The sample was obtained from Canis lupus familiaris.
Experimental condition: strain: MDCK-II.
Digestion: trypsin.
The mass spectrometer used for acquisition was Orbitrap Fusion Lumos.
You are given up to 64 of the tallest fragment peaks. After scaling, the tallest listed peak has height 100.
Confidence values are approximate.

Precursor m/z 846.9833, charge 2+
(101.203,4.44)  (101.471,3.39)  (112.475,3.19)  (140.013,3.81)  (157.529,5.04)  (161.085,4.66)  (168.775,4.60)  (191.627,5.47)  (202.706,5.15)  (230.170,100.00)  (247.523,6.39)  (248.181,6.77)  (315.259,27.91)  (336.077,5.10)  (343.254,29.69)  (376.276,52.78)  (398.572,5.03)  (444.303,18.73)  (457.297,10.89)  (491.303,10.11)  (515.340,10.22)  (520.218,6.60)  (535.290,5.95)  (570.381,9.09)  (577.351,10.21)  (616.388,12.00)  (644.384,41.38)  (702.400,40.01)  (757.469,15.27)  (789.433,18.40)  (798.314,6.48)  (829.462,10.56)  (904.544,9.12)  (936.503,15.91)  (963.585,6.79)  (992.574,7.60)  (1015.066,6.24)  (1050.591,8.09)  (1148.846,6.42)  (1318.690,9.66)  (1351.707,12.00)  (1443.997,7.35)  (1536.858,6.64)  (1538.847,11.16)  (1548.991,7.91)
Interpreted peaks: y1 at 376.276, y2 at 491.303, y4 at 702.400, y5 at 789.433, y6 at 936.503, b1 at 343.254, b2 at 444.303, b3 at 515.340, b4 at 644.384, b5 at 757.469, b6 at 904.544, a1 at 315.259, a4 at 616.388, cleaved tag at 230.170
Likeliest peptide: [+229.1629]-ITAEIFSPNDK[+229.1629], 0.99
Formula: C71[13C]8H127N15[15N]2O23
Monoisotopic mass: 1691.9500 Da
Precursor mass error: +1.2 ppm
Measured neutral mass: 1691.952 Da
Order not shown by the fragments: P8-N9